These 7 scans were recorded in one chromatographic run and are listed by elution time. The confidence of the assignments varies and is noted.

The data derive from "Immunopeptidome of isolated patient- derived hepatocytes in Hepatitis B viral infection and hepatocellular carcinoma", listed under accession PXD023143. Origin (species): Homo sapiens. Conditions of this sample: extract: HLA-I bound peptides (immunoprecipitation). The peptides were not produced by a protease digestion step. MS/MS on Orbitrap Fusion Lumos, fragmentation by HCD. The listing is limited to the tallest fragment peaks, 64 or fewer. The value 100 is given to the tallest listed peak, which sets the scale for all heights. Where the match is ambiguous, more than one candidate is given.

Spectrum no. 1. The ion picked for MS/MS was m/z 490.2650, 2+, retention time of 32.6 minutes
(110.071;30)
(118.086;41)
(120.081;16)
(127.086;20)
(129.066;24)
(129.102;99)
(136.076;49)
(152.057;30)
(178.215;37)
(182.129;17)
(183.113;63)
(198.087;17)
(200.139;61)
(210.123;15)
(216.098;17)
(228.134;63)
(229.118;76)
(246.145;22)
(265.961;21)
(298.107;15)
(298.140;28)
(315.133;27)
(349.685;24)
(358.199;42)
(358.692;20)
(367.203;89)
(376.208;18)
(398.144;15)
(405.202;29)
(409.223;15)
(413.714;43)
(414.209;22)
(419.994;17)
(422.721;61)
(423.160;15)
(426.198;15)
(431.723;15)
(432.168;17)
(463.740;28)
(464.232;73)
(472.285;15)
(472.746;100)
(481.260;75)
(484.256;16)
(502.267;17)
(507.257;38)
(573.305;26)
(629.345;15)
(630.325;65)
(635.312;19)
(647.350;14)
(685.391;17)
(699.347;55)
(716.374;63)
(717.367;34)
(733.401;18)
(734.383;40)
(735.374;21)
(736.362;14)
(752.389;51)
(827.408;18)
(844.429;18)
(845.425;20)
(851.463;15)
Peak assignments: 118.09: y1 +V | 246.15: y2 +Q | 752.39: y7 | 851.46: y8 +V | 228.13: b2 +QV | 647.35: b6 | 734.38: b7 +S | 431.72: b8++ +Q | 229.12: y2-NH3 | 735.37: y7-NH3 | 210.12: b2-H2O | 502.27: b4-NH3 | 573.31: b5-NH3 | 629.35: b6-H2O | 630.33: b6-NH3 | 716.37: b7-H2O | 358.69: b7-H2O++ | 844.43: b8-H2O | 422.72: b8-H2O++ | 200.14: a2 | 481.26: p-H2O++ | 129.07: internal AG | 198.09: internal SQ-H2O | 216.10: internal SQ | 136.08: imm. Y
Leading candidate: QVKYAGSQV
Confidence: 90%
Alternatives: n/a
PTMs: none
Molecular formula: C43H70N12O14
Monoisotopic mass: 978.5134 Da
Bond coverage: 5 of 8
Protein: von Willebrand factor (VWF, P04275)
Observed mass: 978.515 Da

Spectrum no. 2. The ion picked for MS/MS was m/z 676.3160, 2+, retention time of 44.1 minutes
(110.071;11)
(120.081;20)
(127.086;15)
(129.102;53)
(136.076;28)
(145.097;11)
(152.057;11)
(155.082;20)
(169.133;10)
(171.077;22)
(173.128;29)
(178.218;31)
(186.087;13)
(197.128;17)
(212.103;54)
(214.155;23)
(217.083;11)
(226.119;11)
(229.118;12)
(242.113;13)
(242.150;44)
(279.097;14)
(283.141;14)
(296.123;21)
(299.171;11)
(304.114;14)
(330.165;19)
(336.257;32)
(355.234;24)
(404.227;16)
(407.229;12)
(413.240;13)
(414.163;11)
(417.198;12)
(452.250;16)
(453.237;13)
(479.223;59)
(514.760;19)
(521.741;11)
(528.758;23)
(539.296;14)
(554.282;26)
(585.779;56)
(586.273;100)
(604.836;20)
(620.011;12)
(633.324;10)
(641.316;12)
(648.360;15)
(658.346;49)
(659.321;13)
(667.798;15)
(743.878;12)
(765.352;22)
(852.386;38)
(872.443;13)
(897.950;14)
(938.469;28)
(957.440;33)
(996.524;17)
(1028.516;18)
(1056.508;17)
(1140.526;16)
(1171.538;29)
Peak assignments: none made
Leading candidate: unknown
Observed mass: 1350.617 Da

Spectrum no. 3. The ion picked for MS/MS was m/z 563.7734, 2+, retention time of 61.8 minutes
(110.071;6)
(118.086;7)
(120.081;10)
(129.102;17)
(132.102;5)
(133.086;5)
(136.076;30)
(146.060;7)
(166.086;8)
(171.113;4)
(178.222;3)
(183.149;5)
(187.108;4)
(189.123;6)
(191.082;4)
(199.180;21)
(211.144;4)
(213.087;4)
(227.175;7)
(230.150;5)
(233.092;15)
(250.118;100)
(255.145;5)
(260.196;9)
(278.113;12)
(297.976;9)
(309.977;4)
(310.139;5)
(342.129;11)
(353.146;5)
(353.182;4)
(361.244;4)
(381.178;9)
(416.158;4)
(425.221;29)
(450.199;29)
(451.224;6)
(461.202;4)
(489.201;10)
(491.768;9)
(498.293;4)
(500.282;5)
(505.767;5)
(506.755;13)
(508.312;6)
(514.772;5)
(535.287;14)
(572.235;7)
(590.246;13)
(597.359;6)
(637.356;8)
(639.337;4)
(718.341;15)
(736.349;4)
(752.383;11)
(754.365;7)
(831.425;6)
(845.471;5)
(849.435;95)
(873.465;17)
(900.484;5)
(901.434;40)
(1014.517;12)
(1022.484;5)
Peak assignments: 132.10: y1 +L | 260.20: y2 +K | 361.24: y3 +T | 508.31: y4 +F | 637.36: y5 +E | 752.38: y6 +D | 849.44: y7 +P | 425.22: y7++ | 506.76: y8++ +Y | 278.11: b2 +NY | 831.43: y7-H2O | 250.12: a2 | 213.09: internal PD | 230.15: internal TK | 342.13: internal PDE | 489.20: internal PDEF | 590.25: internal PDEFT | 718.34: internal PDEFTK | 120.08: imm. F | 136.08: imm. Y
Leading candidate: NYPDEFTKL
Confidence: 99%
Alternatives: n/a
PTMs: none
Molecular formula: C52H75N11O17
Monoisotopic mass: 1125.5342 Da
Bond coverage: 8 of 8
Protein: Neurofibromin (NF1, P21359)
Observed mass: 1125.532 Da

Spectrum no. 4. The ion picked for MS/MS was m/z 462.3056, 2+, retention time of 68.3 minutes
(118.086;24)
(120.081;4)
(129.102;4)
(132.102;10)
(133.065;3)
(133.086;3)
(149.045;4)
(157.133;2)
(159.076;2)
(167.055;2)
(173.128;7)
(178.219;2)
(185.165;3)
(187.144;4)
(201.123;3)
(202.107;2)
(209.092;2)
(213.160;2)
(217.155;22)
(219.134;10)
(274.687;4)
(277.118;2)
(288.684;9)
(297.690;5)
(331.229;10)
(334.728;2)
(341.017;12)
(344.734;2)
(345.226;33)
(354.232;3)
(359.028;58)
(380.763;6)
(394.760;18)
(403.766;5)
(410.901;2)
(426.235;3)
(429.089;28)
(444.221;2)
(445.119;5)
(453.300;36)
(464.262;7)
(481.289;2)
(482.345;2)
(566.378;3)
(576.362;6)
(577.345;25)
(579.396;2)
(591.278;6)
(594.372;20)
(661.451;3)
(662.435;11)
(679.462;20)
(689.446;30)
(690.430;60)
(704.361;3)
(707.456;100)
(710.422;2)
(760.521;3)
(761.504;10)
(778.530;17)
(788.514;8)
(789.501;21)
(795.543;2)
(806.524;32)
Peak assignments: 118.09: y1 +V | 217.16: y2 +V | 795.54: y7 | 481.29: b4 | 594.37: b5 +L | 297.69: b5++ | 707.46: b6 +L | 354.23: b6++ | 806.52: b7 +V | 403.77: b7++ | 209.09: b2-NH3 | 464.26: b4-NH3 | 576.36: b5-H2O | 577.35: b5-NH3 | 288.68: b5-H2O++ | 689.45: b6-H2O | 690.43: b6-NH3 | 345.23: b6-H2O++ | 788.51: b7-H2O | 789.50: b7-NH3 | 394.76: b7-H2O++ | 566.38: a5 | 679.46: a6 | 778.53: a7 | 453.30: p-H2O++ | 185.17: internal VL-CO | 213.16: internal VL | 482.35: internal RVLL | 579.40: internal PRVLL
Leading candidate: QPRVLLVV
Confidence: 85%
Alternatives: none of these 15%
PTMs: none
Molecular formula: C43H78N12O10
Monoisotopic mass: 922.5964 Da
Bond coverage: 5 of 7
Protein: Apolipoprotein C-III (APOC3, P02656)
Observed mass: 922.597 Da

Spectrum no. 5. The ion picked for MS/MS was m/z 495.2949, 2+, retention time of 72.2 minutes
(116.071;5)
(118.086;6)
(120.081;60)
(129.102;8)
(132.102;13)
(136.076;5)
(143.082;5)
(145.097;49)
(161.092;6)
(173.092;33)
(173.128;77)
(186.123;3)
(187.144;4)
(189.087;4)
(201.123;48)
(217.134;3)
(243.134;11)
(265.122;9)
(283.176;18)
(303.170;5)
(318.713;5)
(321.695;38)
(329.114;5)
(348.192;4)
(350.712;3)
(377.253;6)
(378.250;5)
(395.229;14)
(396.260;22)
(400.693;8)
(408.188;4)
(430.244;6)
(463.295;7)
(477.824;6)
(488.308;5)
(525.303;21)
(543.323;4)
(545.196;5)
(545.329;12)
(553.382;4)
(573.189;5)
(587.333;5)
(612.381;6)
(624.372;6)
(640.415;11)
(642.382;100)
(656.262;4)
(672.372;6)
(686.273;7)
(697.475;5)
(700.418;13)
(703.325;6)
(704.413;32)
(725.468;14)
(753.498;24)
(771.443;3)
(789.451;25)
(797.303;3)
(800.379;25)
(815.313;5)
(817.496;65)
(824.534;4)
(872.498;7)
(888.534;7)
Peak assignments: 118.09: y1 +V | 265.12: y2 +M(+15.99) | 704.41: y6 | 817.50: y7 +L | 888.53: y8 +A | 173.09: b2 +TA | 612.38: b6 | 725.47: b7 +L | 872.50: b8 +M(+15.99) | 640.42: y6-CH4SO | 753.50: y7-CH4SO | 824.53: y8-CH4SO | 145.10: a2 | 697.48: a7 | 463.30: p-CH4SO++
Leading candidate: TALGRLLM(+15.99)V
Confidence: 95%
Alternatives: n/a
PTMs: oxidation on M8
Molecular formula: C43H80N12O12S
Monoisotopic mass: 988.5739 Da
Bond coverage: 6 of 8
Protein: Exportin-7 (XPO7, Q9UIA9)
Observed mass: 988.575 Da
Probably co-isolated: SLFPGKLEV/2 at m/z 495.29, with 201.12: b2 | 348.19: b3 | 488.31: y4 | 545.33: y5 | 642.38: y6 | 789.45: y7

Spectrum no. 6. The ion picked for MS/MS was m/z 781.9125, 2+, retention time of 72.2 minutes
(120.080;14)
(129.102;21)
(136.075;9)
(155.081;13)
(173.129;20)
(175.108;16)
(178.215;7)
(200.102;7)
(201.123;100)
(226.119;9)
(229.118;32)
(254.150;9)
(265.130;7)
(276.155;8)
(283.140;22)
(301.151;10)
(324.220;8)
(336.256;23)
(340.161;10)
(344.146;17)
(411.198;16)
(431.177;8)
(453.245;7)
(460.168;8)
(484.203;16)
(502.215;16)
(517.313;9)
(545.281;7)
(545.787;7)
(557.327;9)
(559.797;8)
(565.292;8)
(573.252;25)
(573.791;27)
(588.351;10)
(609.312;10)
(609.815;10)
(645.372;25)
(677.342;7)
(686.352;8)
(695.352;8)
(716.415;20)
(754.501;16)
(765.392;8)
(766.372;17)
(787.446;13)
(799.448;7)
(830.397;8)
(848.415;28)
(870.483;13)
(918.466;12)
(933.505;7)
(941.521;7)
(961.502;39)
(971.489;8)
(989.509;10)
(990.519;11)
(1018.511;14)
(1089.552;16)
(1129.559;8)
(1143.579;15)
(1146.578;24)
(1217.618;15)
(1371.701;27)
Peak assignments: none made
Leading candidate: unassigned
Observed mass: 1561.810 Da

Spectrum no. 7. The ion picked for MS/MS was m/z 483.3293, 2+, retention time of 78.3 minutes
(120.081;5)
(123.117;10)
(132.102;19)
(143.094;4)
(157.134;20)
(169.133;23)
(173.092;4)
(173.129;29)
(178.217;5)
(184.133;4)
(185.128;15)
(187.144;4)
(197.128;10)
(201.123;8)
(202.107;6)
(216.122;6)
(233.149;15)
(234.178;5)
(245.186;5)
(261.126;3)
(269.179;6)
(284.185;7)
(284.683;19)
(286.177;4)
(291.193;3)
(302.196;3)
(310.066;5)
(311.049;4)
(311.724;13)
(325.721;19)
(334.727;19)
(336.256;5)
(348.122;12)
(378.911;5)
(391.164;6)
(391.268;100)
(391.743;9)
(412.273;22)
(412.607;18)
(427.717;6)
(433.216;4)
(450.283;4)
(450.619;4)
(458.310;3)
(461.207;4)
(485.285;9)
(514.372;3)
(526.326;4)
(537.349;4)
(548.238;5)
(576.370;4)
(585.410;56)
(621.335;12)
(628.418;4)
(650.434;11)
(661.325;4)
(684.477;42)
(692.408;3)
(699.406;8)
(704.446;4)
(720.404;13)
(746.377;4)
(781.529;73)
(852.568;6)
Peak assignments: 132.10: y1 +I | 245.19: y2 +L | 514.37: y4 +RL | 585.41: y5 +A | 684.48: y6 +V | 781.53: y7 +P | 391.27: y7++ | 852.57: y8 +A | 185.13: b2 +IA | 704.45: b7-NH3 | 157.13: a2 | 169.13: internal PV-CO | 197.13: internal PV | 537.35: internal PVARL | 650.43: internal PVARLL
Leading candidate: IAPVARLLI
Confidence: 99%
Alternatives: n/a
PTMs: none
Molecular formula: C46H84N12O10
Monoisotopic mass: 964.6433 Da
Bond coverage: 7 of 8
Observed mass: 964.644 Da